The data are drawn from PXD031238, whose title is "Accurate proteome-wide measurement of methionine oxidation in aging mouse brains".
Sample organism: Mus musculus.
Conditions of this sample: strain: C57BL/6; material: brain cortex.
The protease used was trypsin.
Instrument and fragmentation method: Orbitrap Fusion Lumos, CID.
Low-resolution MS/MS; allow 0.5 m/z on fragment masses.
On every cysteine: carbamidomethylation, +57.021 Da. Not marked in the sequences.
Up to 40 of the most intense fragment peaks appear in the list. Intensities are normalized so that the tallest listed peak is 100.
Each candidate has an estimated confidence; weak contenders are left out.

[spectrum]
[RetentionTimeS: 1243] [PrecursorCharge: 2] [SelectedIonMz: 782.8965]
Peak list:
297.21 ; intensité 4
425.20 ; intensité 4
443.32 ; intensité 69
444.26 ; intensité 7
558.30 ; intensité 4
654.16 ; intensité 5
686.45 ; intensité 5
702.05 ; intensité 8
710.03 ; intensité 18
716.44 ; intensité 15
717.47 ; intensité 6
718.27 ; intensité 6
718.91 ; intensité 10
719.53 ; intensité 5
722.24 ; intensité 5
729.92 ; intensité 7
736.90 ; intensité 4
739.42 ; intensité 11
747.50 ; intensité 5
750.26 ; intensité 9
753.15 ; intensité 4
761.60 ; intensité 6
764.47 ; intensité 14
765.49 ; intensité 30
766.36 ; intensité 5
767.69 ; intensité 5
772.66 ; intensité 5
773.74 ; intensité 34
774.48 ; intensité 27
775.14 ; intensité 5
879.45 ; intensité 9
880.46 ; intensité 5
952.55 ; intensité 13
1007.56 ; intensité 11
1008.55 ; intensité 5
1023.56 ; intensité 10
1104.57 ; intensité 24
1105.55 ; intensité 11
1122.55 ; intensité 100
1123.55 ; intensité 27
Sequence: LQNWAHEKDPQAK, 99%
Elemental formula: C69H105N21O21 | Precursor mass error: -0.6 ppm | Intensity explained: 64% | Backbone bonds with an ion: 7 of 12 | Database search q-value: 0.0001 | From protein: Vacuolar protein sorting-associated protein 11 homolog (Vps11, Q91W86) | Position in protein: 631-643 | Precursor neutral mass: 1563.778 Da
Marked peaks:
y4-H2O 425.20
y4 443.32
y4 isotope 444.26
y5 558.30
y6 686.45
b12(2+) 710.03
b6 750.26
precursor-H2O(2+) 773.74
b7 879.45
b7 isotope 880.46
y8 952.55
b8 1007.56
b8 isotope 1008.55
y9 1023.56
b9-H2O 1104.57
b9 1122.55
b9 isotope 1123.55